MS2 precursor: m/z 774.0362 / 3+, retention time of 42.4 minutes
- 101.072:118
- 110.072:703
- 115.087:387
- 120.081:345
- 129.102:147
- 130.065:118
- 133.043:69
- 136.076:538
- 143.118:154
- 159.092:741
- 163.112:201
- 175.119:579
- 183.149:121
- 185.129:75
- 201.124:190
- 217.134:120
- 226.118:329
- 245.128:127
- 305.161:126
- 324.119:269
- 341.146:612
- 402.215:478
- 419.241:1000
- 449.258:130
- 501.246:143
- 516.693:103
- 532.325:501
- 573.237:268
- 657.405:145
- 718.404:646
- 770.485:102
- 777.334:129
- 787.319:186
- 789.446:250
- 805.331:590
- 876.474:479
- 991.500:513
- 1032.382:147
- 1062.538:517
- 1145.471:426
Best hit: ISYHGSC[+57.0215]PQDLADSAWIPFR
Certainty: 99%
Bonds covered: 12 of 19; Source protein: C-type mannose receptor 2 (MRC2, F6SEM5); Residues: 1224-1243; Species: Equus caballus; Precursor neutral mass: 2319.087 Da
Peak labels: 419.241 -> y3, 159.092 -> immonium W, 110.072 -> immonium H, 718.404 -> y5, 341.146 -> int(PQD), 805.331 -> b7, 175.119 -> y1, 136.076 -> immonium Y, 1062.538 -> y9, 991.500 -> y8, 532.325 -> y4, 876.474 -> y7, 402.215 -> y3-NH3, 1145.471 -> b10, 120.081 -> immonium F, 226.118 -> int(PQ), 573.237 -> b10^2, 789.446 -> y6, 201.124 -> b2, 787.319 -> b7-H2O, 501.246 -> b4, 777.334 -> a7, 245.128 -> int(PF), 305.161 -> y2-NH3, 217.134 -> int(PF-CO), 101.072 -> immonium Q, 185.129 -> int(LA), 133.043 -> immonium C(cam)

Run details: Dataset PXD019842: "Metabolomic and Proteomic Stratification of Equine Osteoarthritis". The sample was prepared from Equus caballus. Sample details: material: synovial fluid; extract: native (no depletion). Digested with trypsin. The instrument used was Q Exactive.